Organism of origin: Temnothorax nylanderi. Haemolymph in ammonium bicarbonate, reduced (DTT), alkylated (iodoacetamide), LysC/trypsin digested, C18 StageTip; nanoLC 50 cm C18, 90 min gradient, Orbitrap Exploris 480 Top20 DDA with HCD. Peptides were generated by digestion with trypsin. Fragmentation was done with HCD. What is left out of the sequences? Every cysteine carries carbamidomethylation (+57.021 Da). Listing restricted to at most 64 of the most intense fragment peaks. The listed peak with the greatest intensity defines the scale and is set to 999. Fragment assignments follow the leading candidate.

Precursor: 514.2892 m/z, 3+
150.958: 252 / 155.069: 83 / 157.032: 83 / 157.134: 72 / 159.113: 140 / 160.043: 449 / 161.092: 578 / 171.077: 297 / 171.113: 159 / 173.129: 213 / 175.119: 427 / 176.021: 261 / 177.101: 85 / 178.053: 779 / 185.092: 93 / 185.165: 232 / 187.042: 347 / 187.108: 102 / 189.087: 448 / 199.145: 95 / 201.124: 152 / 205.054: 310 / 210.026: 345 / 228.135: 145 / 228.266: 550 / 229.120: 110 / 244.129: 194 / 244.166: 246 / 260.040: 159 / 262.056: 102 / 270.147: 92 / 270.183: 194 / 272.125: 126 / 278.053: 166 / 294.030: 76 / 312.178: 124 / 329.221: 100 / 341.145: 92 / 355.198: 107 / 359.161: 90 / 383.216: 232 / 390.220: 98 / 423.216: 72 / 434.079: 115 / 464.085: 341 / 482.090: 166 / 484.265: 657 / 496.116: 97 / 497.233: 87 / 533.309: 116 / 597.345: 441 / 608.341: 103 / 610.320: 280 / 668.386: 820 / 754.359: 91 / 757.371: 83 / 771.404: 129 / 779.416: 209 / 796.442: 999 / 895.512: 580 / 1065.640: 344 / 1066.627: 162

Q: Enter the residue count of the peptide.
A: Peptide length = 15 residues.

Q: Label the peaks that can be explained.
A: 159.113 [internal SV-CO]; 161.092 [a2]; 171.077 [b2-H2O]; 171.113 [internal GL]; 175.119 [y1]; 187.108 [internal SV]; 189.087 [b2]; 228.135 [internal VQ]; 244.129 [internal SVG]; 270.183 [internal VGL]; 272.125 [b3-H2O]; 312.178 [y2]; 359.161 [b4-H2O]; 383.216 [y3]; 484.265 [y4]; 533.309 [y10++]; 597.345 [y5]; 668.386 [y6]; 779.416 [y7-NH3]; 796.442 [y7]; 895.512 [y8]

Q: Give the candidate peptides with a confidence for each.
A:
#1 STTSVGLVQALTAHR (0.99)

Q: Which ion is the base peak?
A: For m/z 796.442, the assignment is y7: the last 7 residues (QALTAHR), charge 1+.

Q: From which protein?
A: C-1-tetrahydrofolate synthase, cytoplasmic (LOC112468081, A0A6J1RD58, Temnothorax curvispinosus), residues 247 to 261; it is shared, with other genes numbering 1.